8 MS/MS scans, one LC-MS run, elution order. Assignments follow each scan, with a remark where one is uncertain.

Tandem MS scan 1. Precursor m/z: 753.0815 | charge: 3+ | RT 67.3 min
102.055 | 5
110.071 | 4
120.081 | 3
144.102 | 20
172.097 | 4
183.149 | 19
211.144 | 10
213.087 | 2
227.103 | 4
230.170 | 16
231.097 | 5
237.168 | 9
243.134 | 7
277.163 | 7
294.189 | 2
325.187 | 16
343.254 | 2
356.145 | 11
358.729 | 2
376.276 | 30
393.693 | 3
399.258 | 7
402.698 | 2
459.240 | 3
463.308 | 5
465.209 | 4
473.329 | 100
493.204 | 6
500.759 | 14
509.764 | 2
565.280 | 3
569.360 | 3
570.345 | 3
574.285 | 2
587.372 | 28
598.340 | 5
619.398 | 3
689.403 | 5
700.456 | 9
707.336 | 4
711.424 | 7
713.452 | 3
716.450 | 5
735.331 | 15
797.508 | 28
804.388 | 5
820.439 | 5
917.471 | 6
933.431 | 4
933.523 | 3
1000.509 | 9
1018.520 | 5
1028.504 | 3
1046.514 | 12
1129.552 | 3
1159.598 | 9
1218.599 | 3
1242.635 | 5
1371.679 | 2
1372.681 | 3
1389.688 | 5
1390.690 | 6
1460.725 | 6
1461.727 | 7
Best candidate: none found
Neutral mass: 2256.223 Da

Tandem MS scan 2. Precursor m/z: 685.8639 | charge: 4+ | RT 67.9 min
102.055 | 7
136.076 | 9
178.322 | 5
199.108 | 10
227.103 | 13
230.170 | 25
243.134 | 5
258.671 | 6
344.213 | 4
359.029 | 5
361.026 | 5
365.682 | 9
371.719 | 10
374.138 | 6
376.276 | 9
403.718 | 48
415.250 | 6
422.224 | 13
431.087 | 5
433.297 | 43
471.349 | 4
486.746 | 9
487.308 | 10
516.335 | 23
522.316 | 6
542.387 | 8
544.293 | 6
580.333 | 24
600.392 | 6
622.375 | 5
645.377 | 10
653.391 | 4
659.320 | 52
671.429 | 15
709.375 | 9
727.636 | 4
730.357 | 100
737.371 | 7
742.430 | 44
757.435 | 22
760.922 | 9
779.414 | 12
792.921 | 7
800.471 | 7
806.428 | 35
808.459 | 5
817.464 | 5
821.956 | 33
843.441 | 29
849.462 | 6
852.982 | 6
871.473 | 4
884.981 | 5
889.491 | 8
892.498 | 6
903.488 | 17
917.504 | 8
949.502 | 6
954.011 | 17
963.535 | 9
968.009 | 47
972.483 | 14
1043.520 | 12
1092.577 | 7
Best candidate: [+229.1629]-NAES[+27.9949]AIEALK[+229.1629]EYEPEM[+15.9949]GK[+229.1629]
Confidence: probable
Elemental formula: C111[13C]12H197N24[15N]3O40S | Precursor error: +0.7 ppm | Bonds covered: 17 of 17 | Taxon: Mus musculus | Neutral mass: 2739.426 Da
Peak assignments:
102.055 | 7 = immonium E
136.076 | 9 = immonium Y
178.322 | 5 = ?
199.108 | 10 = EP-28 internal
227.103 | 13 = EP internal
230.170 | 25 = tag ion
243.134 | 5 = IE internal
258.671 | 6 = ?
344.213 | 4 = b1
359.029 | 5 = ?
361.026 | 5 = ?
365.682 | 9 = ?
371.719 | 10 = y5-64^2
374.138 | 6 = PEM[+15.9949] internal
376.276 | 9 = y1
403.718 | 48 = y5^2
415.250 | 6 = b2
422.224 | 13 = ?
431.087 | 5 = ?
433.297 | 43 = y2
471.349 | 4 = LK[+229.1629] internal
486.746 | 9 = ?
487.308 | 10 = K[+229.1629]E internal
516.335 | 23 = y3-64
522.316 | 6 = ?
542.387 | 8 = ALK[+229.1629] internal
544.293 | 6 = b3
580.333 | 24 = y3
600.392 | 6 = LK[+229.1629]E internal
622.375 | 5 = ?
645.377 | 10 = y4-64
653.391 | 4 = ?
659.320 | 52 = b4
671.429 | 15 = EALK[+229.1629] internal
709.375 | 9 = y4
727.636 | 4 = ?
730.357 | 100 = b5
737.371 | 7 = ?
742.430 | 44 = y5-64
757.435 | 22 = b10^2
760.922 | 9 = y9-64^2
779.414 | 12 = K[+229.1629]EYE internal
792.921 | 7 = y9^2
800.471 | 7 = ?
806.428 | 35 = y5
808.459 | 5 = ?
817.464 | 5 = y10-64^2
821.956 | 33 = b11^2
843.441 | 29 = b6
849.462 | 6 = y10^2
852.982 | 6 = y11-64^2
871.473 | 4 = y6-64
884.981 | 5 = y11^2
889.491 | 8 = ?
892.498 | 6 = ?
903.488 | 17 = b12^2
917.504 | 8 = y12-64^2
949.502 | 6 = y12^2
954.011 | 17 = ?
963.535 | 9 = ?
968.009 | 47 = b13^2
972.483 | 14 = b7
1043.520 | 12 = b8
1092.577 | 7 = ?

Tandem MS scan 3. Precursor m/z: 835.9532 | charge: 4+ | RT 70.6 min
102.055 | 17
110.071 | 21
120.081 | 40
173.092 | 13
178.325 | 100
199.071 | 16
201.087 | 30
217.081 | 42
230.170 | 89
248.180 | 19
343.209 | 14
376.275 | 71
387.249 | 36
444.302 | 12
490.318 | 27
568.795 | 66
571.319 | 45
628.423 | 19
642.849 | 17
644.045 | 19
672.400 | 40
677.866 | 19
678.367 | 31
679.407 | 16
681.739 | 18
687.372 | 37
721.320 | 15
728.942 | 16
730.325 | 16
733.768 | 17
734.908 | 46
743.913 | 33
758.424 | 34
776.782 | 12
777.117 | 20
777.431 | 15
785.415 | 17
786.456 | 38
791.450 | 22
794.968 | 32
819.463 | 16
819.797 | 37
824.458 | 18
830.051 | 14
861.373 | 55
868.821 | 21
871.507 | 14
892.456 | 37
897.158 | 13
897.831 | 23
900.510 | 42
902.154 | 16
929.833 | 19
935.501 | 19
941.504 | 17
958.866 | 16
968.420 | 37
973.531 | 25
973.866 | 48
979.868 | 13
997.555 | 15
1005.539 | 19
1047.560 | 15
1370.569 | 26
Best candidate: [+229.1629]-LSVVDQEK[+229.1629]VDK[+100.0160]FM[+15.9949]IELDGTENK[+229.1629]
Confidence: probable
Elemental formula: C138[13C]12H245N30[15N]3O49S | Precursor error: +3.3 ppm | Bonds covered: 12 of 21 | Taxon: Mus musculus | Neutral mass: 3339.784 Da
Peak assignments:
102.055 | 17 = immonium E
110.071 | 21 = ?
120.081 | 40 = immonium F
173.092 | 13 = ?
178.325 | 100 = ?
199.071 | 16 = ?
201.087 | 30 = ?
217.081 | 42 = ?
230.170 | 89 = tag ion
248.180 | 19 = ?
343.209 | 14 = ?
376.275 | 71 = y1
387.249 | 36 = ?
444.302 | 12 = ?
490.318 | 27 = y2
568.795 | 66 = ?
571.319 | 45 = ?
628.423 | 19 = b4
642.849 | 17 = ?
644.045 | 19 = ?
672.400 | 40 = ?
677.866 | 19 = ?
678.367 | 31 = ?
679.407 | 16 = b8^2
681.739 | 18 = ?
687.372 | 37 = ?
721.320 | 15 = ?
728.942 | 16 = b9^2
730.325 | 16 = ?
733.768 | 17 = ?
734.908 | 46 = ?
743.913 | 33 = ?
758.424 | 34 = ?
776.782 | 12 = ?
777.117 | 20 = ?
777.431 | 15 = y5
785.415 | 17 = ?
786.456 | 38 = b10^2
791.450 | 22 = ?
794.968 | 32 = ?
819.463 | 16 = ?
819.797 | 37 = ?
824.458 | 18 = ?
830.051 | 14 = ?
861.373 | 55 = ?
868.821 | 21 = ?
871.507 | 14 = b6
892.456 | 37 = y6
897.158 | 13 = ?
897.831 | 23 = ?
900.510 | 42 = b11^2
902.154 | 16 = ?
929.833 | 19 = ?
935.501 | 19 = ?
941.504 | 17 = ?
958.866 | 16 = ?
968.420 | 37 = ?
973.531 | 25 = ?
973.866 | 48 = ?
979.868 | 13 = ?
997.555 | 15 = ?
1005.539 | 19 = y7
1047.560 | 15 = b13^2
1370.569 | 26 = ?

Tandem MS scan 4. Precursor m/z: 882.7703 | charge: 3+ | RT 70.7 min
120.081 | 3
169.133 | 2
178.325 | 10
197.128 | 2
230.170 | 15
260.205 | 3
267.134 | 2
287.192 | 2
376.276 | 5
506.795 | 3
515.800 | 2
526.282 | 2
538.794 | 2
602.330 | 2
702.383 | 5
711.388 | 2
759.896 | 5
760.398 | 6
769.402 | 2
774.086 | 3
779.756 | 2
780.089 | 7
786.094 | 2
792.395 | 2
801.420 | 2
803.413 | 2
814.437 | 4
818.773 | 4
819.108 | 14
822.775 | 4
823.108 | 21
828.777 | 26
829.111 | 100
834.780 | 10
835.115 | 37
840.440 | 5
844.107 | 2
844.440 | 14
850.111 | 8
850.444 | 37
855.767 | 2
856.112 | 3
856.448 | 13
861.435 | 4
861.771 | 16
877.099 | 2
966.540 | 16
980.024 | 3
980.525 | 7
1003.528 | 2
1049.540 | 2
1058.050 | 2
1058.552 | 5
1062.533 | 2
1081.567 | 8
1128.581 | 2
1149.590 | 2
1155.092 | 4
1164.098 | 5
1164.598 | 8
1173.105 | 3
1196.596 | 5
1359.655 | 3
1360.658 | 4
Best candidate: [+229.1629]-GM[+15.9949]S[+79.9663]SK[+229.1629]EIYDDSFIRPVTF
Confidence: possible
Also possible: [+229.1629]-GM[+15.9949]SS[+79.9663]K[+229.1629]EIYDDSFIRPVTF (possible)
Taxon: Mus musculus | Neutral mass: 2645.289 Da
Peak assignments (first sequence):
120.081 | 3 = immonium F
169.133 | 2 = ?
178.325 | 10 = ?
197.128 | 2 = ?
230.170 | 15 = tag ion
260.205 | 3 = ?
267.134 | 2 = y2
287.192 | 2 = b1
376.276 | 5 = ?
506.795 | 3 = ?
515.800 | 2 = ?
526.282 | 2 = ?
538.794 | 2 = b6-98^2
602.330 | 2 = y5-17
702.383 | 5 = ?
711.388 | 2 = ?
759.896 | 5 = ?
760.398 | 6 = ?
769.402 | 2 = ?
774.086 | 3 = ?
779.756 | 2 = ?
780.089 | 7 = ?
786.094 | 2 = ?
792.395 | 2 = y13-18^2
801.420 | 2 = ?
803.413 | 2 = ?
814.437 | 4 = ?
818.773 | 4 = ?
819.108 | 14 = ?
822.775 | 4 = ?
823.108 | 21 = ?
828.777 | 26 = ?
829.111 | 100 = ?
834.780 | 10 = ?
835.115 | 37 = ?
840.440 | 5 = ?
844.107 | 2 = ?
844.440 | 14 = ?
850.111 | 8 = p-98^3
850.444 | 37 = ?
855.767 | 2 = ?
856.112 | 3 = ?
856.448 | 13 = ?
861.435 | 4 = p-64^3
861.771 | 16 = ?
877.099 | 2 = p-17^3
966.540 | 16 = y8
980.024 | 3 = y14^2
980.525 | 7 = y14^2 13C
1003.528 | 2 = ?
1049.540 | 2 = ?
1058.050 | 2 = y16-98^2
1058.552 | 5 = y16-98^2 13C
1062.533 | 2 = ?
1081.567 | 8 = y9
1128.581 | 2 = ?
1149.590 | 2 = ?
1155.092 | 4 = ?
1164.098 | 5 = ?
1164.598 | 8 = ?
1173.105 | 3 = ?
1196.596 | 5 = y10
1359.655 | 3 = y11
1360.658 | 4 = y11 13C

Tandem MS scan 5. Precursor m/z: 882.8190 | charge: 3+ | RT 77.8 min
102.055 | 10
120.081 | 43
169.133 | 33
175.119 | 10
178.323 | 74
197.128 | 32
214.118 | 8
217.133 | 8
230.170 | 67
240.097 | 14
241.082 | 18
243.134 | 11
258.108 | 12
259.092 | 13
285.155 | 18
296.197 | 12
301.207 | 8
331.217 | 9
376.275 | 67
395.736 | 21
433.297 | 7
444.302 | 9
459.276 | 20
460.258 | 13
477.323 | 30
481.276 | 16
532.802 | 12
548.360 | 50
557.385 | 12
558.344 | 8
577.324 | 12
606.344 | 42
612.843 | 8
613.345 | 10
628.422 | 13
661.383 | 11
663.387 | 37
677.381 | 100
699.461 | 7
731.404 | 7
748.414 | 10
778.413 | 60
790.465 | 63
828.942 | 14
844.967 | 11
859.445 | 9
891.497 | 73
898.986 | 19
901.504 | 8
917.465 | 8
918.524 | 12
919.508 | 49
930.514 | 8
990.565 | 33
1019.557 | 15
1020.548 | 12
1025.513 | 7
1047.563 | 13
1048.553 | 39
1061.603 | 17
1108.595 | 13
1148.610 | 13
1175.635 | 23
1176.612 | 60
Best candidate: [+229.1629]-ASAFALQ[+0.9840]EQPVVNAVIDDATK[+229.1629]
Confidence: probable
Elemental formula: C112[13C]8H194N26[15N]2O38 | Precursor error: +1.3 ppm | Bonds covered: 17 of 20 | Taxon: Mus musculus | Neutral mass: 2645.435 Da
Peak assignments:
102.055 | 10 = immonium E
120.081 | 43 = immonium F
169.133 | 33 = PV-28 internal
175.119 | 10 = ?
178.323 | 74 = ?
197.128 | 32 = PV internal
214.118 | 8 = VN internal
217.133 | 8 = ?
230.170 | 67 = tag ion
240.097 | 14 = EQ-18 internal
241.082 | 18 = Q[+0.9840]E-18 internal
243.134 | 11 = LQ[+0.9840] internal
258.108 | 12 = EQ internal
259.092 | 13 = Q[+0.9840]E internal
285.155 | 18 = VNA internal
296.197 | 12 = PVV internal
301.207 | 8 = b1
331.217 | 9 = ?
376.275 | 67 = y1
395.736 | 21 = ?
433.297 | 7 = ?
444.302 | 9 = ?
459.276 | 20 = b3
460.258 | 13 = ?
477.323 | 30 = y2
481.276 | 16 = PVVNA internal
532.802 | 12 = ?
548.360 | 50 = y3
557.385 | 12 = ?
558.344 | 8 = ?
577.324 | 12 = ?
606.344 | 42 = b4
612.843 | 8 = ?
613.345 | 10 = ?
628.422 | 13 = ?
661.383 | 11 = ?
663.387 | 37 = y4
677.381 | 100 = b5
699.461 | 7 = ?
731.404 | 7 = ?
748.414 | 10 = ?
778.413 | 60 = y5
790.465 | 63 = b6
828.942 | 14 = ?
844.967 | 11 = ?
859.445 | 9 = ?
891.497 | 73 = y6
898.986 | 19 = ?
901.504 | 8 = b7-18
917.465 | 8 = ?
918.524 | 12 = ?
919.508 | 49 = b7
930.514 | 8 = ?
990.565 | 33 = y7
1019.557 | 15 = ?
1020.548 | 12 = ?
1025.513 | 7 = ?
1047.563 | 13 = ?
1048.553 | 39 = b8
1061.603 | 17 = y8
1108.595 | 13 = ?
1148.610 | 13 = a9
1175.635 | 23 = y9
1176.612 | 60 = b9

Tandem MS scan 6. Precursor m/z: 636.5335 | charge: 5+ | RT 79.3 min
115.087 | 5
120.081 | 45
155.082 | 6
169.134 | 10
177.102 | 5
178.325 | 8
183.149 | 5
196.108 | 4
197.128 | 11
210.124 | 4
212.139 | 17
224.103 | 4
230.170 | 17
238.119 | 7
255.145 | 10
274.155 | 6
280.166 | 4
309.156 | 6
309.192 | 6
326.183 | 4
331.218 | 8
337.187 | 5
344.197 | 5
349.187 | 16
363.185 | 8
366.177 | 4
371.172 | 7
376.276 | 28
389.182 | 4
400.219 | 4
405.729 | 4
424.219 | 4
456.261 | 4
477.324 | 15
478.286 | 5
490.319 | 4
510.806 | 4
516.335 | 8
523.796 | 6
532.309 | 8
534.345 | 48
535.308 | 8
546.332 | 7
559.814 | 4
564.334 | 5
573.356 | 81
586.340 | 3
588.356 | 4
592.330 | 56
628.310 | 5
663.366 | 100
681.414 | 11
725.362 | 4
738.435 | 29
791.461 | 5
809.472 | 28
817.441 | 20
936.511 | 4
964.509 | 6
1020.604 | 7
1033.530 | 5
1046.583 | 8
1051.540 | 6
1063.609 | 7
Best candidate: [+229.1629]-TFGGAPGFSLGS[+79.9663]PLSSPVFPRAGFGTK[+229.1629] picked at isotope +1
Confidence: possible
Also possible: [+229.1629]-TFGGAPGFSLGSPLSS[+79.9663]PVFPRAGFGTK[+229.1629] picked at isotope +1 (unlikely); [+229.1629]-TFGGAPGFSLGSPLS[+79.9663]SPVFPRAGFGTK[+229.1629] picked at isotope +1 (unlikely)
Taxon: Mus musculus | Neutral mass: 3177.631 Da (M+1 peak)
Peak assignments (first sequence):
115.087 | 5 = ?
120.081 | 45 = immonium F
155.082 | 6 = PG internal
169.134 | 10 = PV-28 internal
177.102 | 5 = ?
178.325 | 8 = ?
183.149 | 5 = ?
196.108 | 4 = ?
197.128 | 11 = PV internal
210.124 | 4 = ?
212.139 | 17 = ?
224.103 | 4 = ?
230.170 | 17 = tag ion
238.119 | 7 = ?
255.145 | 10 = ?
274.155 | 6 = ?
280.166 | 4 = ?
309.156 | 6 = ?
309.192 | 6 = ?
326.183 | 4 = ?
331.218 | 8 = b1
337.187 | 5 = ?
344.197 | 5 = PVF internal
349.187 | 16 = ?
363.185 | 8 = ?
366.177 | 4 = ?
371.172 | 7 = ?
376.276 | 28 = y1
389.182 | 4 = PGFS internal
400.219 | 4 = ?
405.729 | 4 = ?
424.219 | 4 = ?
456.261 | 4 = ?
477.324 | 15 = y2
478.286 | 5 = b2
490.319 | 4 = ?
510.806 | 4 = ?
516.335 | 8 = y3-18
523.796 | 6 = ?
532.309 | 8 = ?
534.345 | 48 = y3
535.308 | 8 = b3
546.332 | 7 = ?
559.814 | 4 = ?
564.334 | 5 = a4
573.356 | 81 = ?
586.340 | 3 = ?
588.356 | 4 = ?
592.330 | 56 = b4
628.310 | 5 = ?
663.366 | 100 = b5
681.414 | 11 = y4
725.362 | 4 = ?
738.435 | 29 = y5
791.461 | 5 = y6-18
809.472 | 28 = y6
817.441 | 20 = b7
936.511 | 4 = a8
964.509 | 6 = b8
1020.604 | 7 = ?
1033.530 | 5 = b9-18
1046.583 | 8 = ?
1051.540 | 6 = b9
1063.609 | 7 = ?

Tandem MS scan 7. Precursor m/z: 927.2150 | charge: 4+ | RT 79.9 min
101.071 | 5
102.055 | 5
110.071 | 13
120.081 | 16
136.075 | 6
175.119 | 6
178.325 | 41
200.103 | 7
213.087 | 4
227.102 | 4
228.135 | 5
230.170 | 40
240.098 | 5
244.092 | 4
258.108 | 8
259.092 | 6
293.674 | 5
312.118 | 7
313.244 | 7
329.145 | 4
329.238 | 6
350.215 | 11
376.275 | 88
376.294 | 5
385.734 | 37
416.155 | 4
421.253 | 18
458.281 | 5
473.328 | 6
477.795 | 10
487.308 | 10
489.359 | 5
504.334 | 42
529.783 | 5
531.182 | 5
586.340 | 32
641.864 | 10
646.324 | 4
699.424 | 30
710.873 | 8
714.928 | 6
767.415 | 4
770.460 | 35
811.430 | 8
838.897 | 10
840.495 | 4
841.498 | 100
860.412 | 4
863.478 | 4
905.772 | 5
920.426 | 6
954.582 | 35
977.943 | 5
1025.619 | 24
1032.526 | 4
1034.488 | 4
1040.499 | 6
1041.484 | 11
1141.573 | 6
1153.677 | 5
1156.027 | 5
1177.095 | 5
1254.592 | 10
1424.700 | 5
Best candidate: [+229.1629]-VEQIAAIAQELNELDYHDAVNVNDRC[+45.9877]QK[+229.1629] picked at isotope +3
Confidence: unlikely
Also possible: [+229.1629]-VEQIAAIAQELNELDYHDAVN[+0.9840]VNDRC[+45.9877]QK[+229.1629] picked at isotope +2 (unlikely); [+229.1629]-VEQIAAIAQELNELDYHDAVNVN[+0.9840]DRC[+45.9877]QK[+229.1629] picked at isotope +2 (unlikely); [+229.1629]-VEQIAAIAQELN[+0.9840]ELDYHDAVNVNDRC[+45.9877]QK[+229.1629] picked at isotope +2 (unlikely)
Taxon: Mus musculus | Neutral mass: 3704.831 Da (M+3 peak)
Peak assignments (first sequence):
101.071 | 5 = immonium Q
102.055 | 5 = immonium E
110.071 | 13 = immonium H
120.081 | 16 = ?
136.075 | 6 = immonium Y
175.119 | 6 = ?
178.325 | 41 = ?
200.103 | 7 = AQ internal
213.087 | 4 = ?
227.102 | 4 = ?
228.135 | 5 = LN internal
230.170 | 40 = tag ion
240.098 | 5 = EQ-18 internal
244.092 | 4 = NE internal
258.108 | 8 = EQ internal
259.092 | 6 = ?
293.674 | 5 = ?
312.118 | 7 = ?
313.244 | 7 = ?
329.145 | 4 = AQE internal
329.238 | 6 = b1
350.215 | 11 = ?
376.275 | 88 = y1
376.294 | 5 = ?
385.734 | 37 = ?
416.155 | 4 = DYH internal
421.253 | 18 = ?
458.281 | 5 = b2
473.328 | 6 = ?
477.795 | 10 = ?
487.308 | 10 = y2-17
489.359 | 5 = ?
504.334 | 42 = y2
529.783 | 5 = ?
531.182 | 5 = DYHD internal
586.340 | 32 = b3
641.864 | 10 = ?
646.324 | 4 = ?
699.424 | 30 = b4
710.873 | 8 = ?
714.928 | 6 = ?
767.415 | 4 = ?
770.460 | 35 = b5
811.430 | 8 = ?
838.897 | 10 = ?
840.495 | 4 = ?
841.498 | 100 = b6
860.412 | 4 = ?
863.478 | 4 = ?
905.772 | 5 = ?
920.426 | 6 = ?
954.582 | 35 = b7
977.943 | 5 = ?
1025.619 | 24 = b8
1032.526 | 4 = ?
1034.488 | 4 = ?
1040.499 | 6 = ?
1041.484 | 11 = ?
1141.573 | 6 = b18^2
1153.677 | 5 = b9
1156.027 | 5 = ?
1177.095 | 5 = b19^2
1254.592 | 10 = ?
1424.700 | 5 = ?

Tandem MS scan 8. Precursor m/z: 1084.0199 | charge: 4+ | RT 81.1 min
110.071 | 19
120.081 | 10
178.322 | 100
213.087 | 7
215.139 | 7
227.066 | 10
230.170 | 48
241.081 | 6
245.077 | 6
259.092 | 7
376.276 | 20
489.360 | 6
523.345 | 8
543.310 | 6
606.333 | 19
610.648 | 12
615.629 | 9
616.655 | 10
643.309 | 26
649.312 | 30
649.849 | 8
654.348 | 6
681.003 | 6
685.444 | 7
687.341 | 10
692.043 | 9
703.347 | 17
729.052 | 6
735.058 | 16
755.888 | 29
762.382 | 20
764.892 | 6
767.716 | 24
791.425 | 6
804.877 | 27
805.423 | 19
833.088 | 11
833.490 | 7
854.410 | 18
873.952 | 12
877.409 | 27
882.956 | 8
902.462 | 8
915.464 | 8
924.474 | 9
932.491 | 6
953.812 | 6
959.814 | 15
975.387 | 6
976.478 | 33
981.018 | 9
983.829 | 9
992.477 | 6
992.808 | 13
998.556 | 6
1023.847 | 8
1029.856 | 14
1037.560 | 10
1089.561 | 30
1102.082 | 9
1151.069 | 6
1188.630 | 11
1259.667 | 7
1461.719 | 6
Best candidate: [+229.1629]-GEATDLLRGS[+79.9663]SPDVHTLLEITEESDAVLVDK[+229.1629]SDS[+79.9663]D picked at isotope +1
Confidence: possible
Also possible: [+229.1629]-GEATDLLRGS[+79.9663]SPDVHTLLEITEESDAVLVDK[+229.1629]S[+79.9663]DSD picked at isotope +1 (unlikely); [+229.1629]-GEATDLLRGSS[+79.9663]PDVHTLLEITEESDAVLVDK[+229.1629]SDS[+79.9663]D picked at isotope +1 (unlikely); [+229.1629]-GEATDLLRGSS[+79.9663]PDVHTLLEITEESDAVLVDK[+229.1629]S[+79.9663]DSD picked at isotope +1 (unlikely)
Taxon: Mus musculus | Neutral mass: 4332.050 Da (M+1 peak)
Peak assignments (first sequence):
110.071 | 19 = immonium H
120.081 | 10 = ?
178.322 | 100 = ?
213.087 | 7 = PD internal
215.139 | 7 = TL internal
227.066 | 10 = ?
230.170 | 48 = tag ion
241.081 | 6 = EE-18 internal
245.077 | 6 = ?
259.092 | 7 = EE internal
376.276 | 20 = ?
489.360 | 6 = ?
523.345 | 8 = ?
543.310 | 6 = b8^2
606.333 | 19 = b10-98^2
610.648 | 12 = ?
615.629 | 9 = b15^3
616.655 | 10 = ?
643.309 | 26 = ?
649.312 | 30 = b16^3
649.849 | 8 = b11-98^2
654.348 | 6 = ?
681.003 | 6 = ?
685.444 | 7 = LVDK[+229.1629] internal
687.341 | 10 = ?
692.043 | 9 = ?
703.347 | 17 = b5
729.052 | 6 = ?
735.058 | 16 = ?
755.888 | 29 = b13-98^2
762.382 | 20 = y5-98
764.892 | 6 = ?
767.716 | 24 = b19^3
791.425 | 6 = ?
804.877 | 27 = b13^2
805.423 | 19 = ?
833.088 | 11 = ?
833.490 | 7 = ?
854.410 | 18 = b14^2
873.952 | 12 = b15-98^2
877.409 | 27 = y6-98
882.956 | 8 = ?
902.462 | 8 = ?
915.464 | 8 = ?
924.474 | 9 = b16-98^2
932.491 | 6 = ?
953.812 | 6 = ?
959.814 | 15 = ?
975.387 | 6 = y6
976.478 | 33 = y7-98
981.018 | 9 = b17-98^2
983.829 | 9 = ?
992.477 | 6 = b25^3
992.808 | 13 = b25^3 13C
998.556 | 6 = ?
1023.847 | 8 = ?
1029.856 | 14 = ?
1037.560 | 10 = b18-98^2
1089.561 | 30 = y8-98
1102.082 | 9 = b19-98^2
1151.069 | 6 = b19^2
1188.630 | 11 = y9-98
1259.667 | 7 = y10-98
1461.719 | 6 = y12-98

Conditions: In terms of species, the sample is from Mus musculus. Tissue proteins extracted, trypsin digested, TMT 10-plex labeled and pooled; acetyl-lysine immunoaffinity enrichment, then TiO2 phosphopeptide enrichment of flow-through; 2D nanoLC-MS/MS on Dionex UltiMate 3000 with Orbitrap Fusion Lumos, MS2 quantification. Sample details: strain: C57BL/6J; material: quadriceps muscle; extract: TiO2 phosphopeptide enrichment (acetyl-lysine flow-through); sex: male; mixed groups: young, aged, aged + Corylin, pooled reference. Proteins were cut into peptides with trypsin. MS instrument: Orbitrap Fusion Lumos.